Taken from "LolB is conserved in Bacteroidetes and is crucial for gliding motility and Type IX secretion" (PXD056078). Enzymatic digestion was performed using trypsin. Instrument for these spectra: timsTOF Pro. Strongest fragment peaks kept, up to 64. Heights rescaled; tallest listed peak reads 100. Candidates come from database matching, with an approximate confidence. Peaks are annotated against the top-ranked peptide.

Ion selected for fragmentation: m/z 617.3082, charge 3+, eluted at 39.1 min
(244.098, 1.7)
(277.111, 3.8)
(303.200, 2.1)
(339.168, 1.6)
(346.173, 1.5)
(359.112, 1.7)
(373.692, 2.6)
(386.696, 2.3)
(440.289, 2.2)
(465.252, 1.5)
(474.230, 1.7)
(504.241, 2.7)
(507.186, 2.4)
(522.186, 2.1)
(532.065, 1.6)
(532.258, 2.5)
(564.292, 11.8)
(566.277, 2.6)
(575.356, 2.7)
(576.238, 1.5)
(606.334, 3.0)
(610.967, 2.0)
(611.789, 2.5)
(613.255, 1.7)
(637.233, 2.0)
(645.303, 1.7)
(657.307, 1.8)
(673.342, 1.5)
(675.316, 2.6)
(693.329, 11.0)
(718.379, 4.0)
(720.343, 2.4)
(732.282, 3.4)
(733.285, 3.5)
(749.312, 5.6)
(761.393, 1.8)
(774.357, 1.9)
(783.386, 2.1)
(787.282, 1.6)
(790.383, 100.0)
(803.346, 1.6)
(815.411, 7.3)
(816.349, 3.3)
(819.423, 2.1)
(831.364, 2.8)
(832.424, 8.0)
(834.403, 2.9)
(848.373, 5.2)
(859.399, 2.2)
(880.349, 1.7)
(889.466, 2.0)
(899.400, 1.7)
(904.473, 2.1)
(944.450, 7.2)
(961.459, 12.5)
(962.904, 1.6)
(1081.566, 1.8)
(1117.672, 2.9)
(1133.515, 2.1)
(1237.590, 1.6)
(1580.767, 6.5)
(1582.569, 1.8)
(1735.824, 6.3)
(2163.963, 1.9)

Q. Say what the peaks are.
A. {"y6-H2O 2+": 386.70, "b4": 440.29, "internal-NYDN": 507.19, "internal-YDNE": 522.19, "y4": 564.29, "y5-H2O": 675.32, "y5": 693.33, "b6": 718.38, "y6": 790.38, "b7": 832.42, "y7": 889.47, "b8-NH3": 944.45, "b8": 961.46}

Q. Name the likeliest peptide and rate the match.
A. LVINYDNEVPEFNQR (very strong, 99%)

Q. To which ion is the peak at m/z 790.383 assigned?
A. The ion observed at m/z 790.383 is y6. It represents the last 6 residues (PEFNQR), charge 1+.

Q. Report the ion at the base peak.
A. The ion y6 accounts for m/z 790.383: the last 6 residues (PEFNQR), charge 1+.

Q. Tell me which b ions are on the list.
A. b4, b6, b7 and b8.

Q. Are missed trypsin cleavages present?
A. Zero missed sites.